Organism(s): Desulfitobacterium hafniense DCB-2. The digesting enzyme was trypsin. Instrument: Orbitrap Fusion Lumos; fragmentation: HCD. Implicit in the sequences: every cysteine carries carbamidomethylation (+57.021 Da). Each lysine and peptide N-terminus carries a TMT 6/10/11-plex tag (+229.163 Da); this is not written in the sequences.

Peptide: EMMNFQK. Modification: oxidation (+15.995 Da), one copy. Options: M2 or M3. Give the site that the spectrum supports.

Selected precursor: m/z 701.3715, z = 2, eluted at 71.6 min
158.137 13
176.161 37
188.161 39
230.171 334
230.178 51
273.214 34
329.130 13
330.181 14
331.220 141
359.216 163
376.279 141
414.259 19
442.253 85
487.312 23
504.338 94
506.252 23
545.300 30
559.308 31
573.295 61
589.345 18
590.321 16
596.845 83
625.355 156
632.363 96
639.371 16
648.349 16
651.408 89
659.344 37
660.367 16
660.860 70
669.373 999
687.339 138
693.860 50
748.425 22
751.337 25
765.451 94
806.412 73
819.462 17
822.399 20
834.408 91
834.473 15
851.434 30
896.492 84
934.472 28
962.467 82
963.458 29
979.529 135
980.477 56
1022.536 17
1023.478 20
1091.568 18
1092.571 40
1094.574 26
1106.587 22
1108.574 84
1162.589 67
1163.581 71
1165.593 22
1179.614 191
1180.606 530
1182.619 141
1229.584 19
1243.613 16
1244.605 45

The site turns out to be M2: EM[Oxidation]MNFQK. It is M2, and not M3, that fits b2 at 506.252 and y5 at 896.492.

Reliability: 99%
Peaks accounted for: 376.279 -> y1, 504.338 -> y2, 651.408 -> y3, 765.451 -> y4, 896.492 -> y5, 359.216 -> b1, 506.252 -> b2, 751.337 -> b4, 487.312 -> y2-17, 748.425 -> y4-17, 979.529 -> y6-64, 442.253 -> b2-64, 573.295 -> b3-64, 687.339 -> b4-64, 834.408 -> b5-64, 962.467 -> b6-64, 331.220 -> a1, 669.373 -> p-64^2, 230.171 -> cleaved tag